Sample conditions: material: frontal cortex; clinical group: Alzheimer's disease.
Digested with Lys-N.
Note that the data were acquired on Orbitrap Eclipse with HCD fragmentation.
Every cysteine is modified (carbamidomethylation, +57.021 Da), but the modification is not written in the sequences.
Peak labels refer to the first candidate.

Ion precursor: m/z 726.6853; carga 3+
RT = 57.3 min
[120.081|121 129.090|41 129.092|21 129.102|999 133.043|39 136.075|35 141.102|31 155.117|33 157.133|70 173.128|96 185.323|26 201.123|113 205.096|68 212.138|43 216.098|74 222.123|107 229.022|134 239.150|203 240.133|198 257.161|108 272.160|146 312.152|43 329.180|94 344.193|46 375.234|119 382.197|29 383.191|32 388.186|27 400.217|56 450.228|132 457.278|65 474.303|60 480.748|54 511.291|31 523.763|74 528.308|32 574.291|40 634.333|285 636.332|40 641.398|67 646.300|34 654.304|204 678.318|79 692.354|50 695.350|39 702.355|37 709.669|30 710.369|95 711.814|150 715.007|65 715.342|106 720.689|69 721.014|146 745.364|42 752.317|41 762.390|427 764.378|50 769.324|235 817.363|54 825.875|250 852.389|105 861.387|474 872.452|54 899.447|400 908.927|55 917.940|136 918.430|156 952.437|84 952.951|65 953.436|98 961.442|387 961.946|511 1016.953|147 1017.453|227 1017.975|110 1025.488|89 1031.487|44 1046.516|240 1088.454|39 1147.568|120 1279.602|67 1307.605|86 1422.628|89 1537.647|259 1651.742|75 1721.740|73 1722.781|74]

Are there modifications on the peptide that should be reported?
Modifications to report: none.

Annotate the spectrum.
y3 +RLS at 375.234, y4 +V at 474.303, y5 +C at 634.333, y6 +Q at 762.390, y7 +H at 899.447, y7(2+) at 450.228, y8 +F at 1046.516, y8(2+) at 523.763, y9 +T at 1147.568, y9(2+) at 574.291, y10 +C at 1307.605, y10(2+) at 654.304, y11 +D at 1422.628, y11(2+) at 711.814, y12 +D at 1537.647, y12(2+) at 769.324, y13(2+) +I at 825.875, y14(2+) +A at 861.387, y15(2+) +I at 917.940, y16(2+) +S at 961.442, y17(2+) +Q at 1025.488, b2 +KQ at 257.161, b3 +S at 344.193, b4 +I at 457.278, b5 +A at 528.308, b6 +I at 641.398, b9 +DDC at 1031.487, b11 +TF at 1279.602, y2-18 at 201.123, y6-17 at 745.364, y13-17(2+) at 817.363, y14-18(2+) at 852.389, y15-18(2+) at 908.927, y16-18(2+) at 952.437, y16-17(2+) at 952.951, y17-17(2+) at 1016.953, b2-18 at 239.150, b2-17 at 240.133, b2-18(2+) at 120.081, b5-17 at 511.291, p-18(3+) at 720.689, p-17(3+) at 721.014, QS internal at 216.098, SIA internal at 272.160, QSI internal at 329.180, QSIA internal at 400.217, imm. C(cam) at 133.043, y16(2+)+i at 961.946, y17-17(2+)+i at 1017.453

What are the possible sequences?
KQSIAIDDCTFHQCVRLS (0.99)

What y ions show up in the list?
y3, y4, y5, y6, y7, y8, y9, y10, y11, y12, y13, y14, y15, y16 and y17.

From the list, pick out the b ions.
b2, b3, b4, b5, b6, b9 and b11.

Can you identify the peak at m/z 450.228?
Peak at m/z 450.228, assigned y7(2+): the last 7 residues (HQCVRLS), charge 2+.